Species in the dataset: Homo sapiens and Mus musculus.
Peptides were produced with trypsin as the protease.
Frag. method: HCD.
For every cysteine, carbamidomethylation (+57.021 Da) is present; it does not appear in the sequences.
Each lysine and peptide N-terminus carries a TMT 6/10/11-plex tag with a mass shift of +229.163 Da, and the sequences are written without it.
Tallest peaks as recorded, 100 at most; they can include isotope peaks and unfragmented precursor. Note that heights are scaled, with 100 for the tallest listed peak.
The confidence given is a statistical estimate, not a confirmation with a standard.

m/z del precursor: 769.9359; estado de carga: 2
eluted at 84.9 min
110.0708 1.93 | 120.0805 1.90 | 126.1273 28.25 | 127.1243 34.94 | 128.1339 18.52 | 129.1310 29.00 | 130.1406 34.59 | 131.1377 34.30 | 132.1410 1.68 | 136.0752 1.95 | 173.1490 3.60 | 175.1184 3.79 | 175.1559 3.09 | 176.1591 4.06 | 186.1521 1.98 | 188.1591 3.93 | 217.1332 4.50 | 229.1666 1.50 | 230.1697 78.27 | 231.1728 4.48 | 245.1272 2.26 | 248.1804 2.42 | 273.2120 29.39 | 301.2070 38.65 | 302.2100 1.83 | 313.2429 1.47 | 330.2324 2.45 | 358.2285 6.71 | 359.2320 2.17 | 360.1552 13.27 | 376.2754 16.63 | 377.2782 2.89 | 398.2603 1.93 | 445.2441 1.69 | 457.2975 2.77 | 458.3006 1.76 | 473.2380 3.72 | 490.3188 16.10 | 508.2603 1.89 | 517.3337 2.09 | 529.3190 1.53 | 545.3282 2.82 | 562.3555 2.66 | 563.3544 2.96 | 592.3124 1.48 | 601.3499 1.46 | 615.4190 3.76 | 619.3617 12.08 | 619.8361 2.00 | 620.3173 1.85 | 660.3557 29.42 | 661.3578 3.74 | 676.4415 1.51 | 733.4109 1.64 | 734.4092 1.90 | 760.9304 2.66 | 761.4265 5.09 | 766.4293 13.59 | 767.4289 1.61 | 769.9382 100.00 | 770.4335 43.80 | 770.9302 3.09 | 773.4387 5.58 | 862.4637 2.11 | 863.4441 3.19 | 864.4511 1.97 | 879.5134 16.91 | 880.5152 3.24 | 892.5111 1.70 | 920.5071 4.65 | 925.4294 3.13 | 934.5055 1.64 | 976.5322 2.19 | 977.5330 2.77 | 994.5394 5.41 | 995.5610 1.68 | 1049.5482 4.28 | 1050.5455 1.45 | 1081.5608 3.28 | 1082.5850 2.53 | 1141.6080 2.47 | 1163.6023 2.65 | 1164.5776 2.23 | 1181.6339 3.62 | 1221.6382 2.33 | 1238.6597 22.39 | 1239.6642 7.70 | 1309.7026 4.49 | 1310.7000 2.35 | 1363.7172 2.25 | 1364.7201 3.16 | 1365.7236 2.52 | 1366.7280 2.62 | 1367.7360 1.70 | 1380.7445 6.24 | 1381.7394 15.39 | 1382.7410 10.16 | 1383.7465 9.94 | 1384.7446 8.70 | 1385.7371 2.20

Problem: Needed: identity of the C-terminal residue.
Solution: Residue: lysine (K).

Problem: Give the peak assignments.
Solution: 769.9382: p(2+), 230.1697: cleaved tag, 770.4335: p(2+) M+1, 301.2070: b1, 127.1243: reporter, 130.1406: reporter, 131.1377: reporter, 660.3557: b4, 273.2120: a1, 129.1310: reporter, 126.1273: reporter, 1238.6597: y8, 128.1339: reporter, 879.5134: y5, 376.2754: y1, 490.3188: y2, 766.4293: y4, 360.1552: int PFD, 619.3617: y3, 1239.6642: y8 M+1, 773.4387: b5, 994.5394: y6, 761.4265: p-17(2+), 920.5071: b6, 217.1332: int PF-28, 231.1728: cleaved tag M+1, 1049.5482: b7, 661.3578: b4 M+1, 473.2380: int PFDL, 880.5152: y5 M+1, 770.9302: p(2+) M+2, 377.2782: y1 M+1, 545.3282: b3, 760.9304: p-18(2+), 1163.6023: b8, 1141.6080: y7, 1221.6382: y8-17, 245.1272: int PF, 976.5322: y6-18, 517.3337: a3, 619.8361: y8(2+), 398.2603: b2, 120.0805: imm F, 302.2100: b1 M+1, 892.5111: a6, 132.1410: reporter M+1, 767.4289: y4 M+1, 601.3499: y3-18, 1050.5455: b7 M+1

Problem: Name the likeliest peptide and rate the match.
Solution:
* APFDLFENK, 99%

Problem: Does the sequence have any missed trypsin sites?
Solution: Zero missed sites.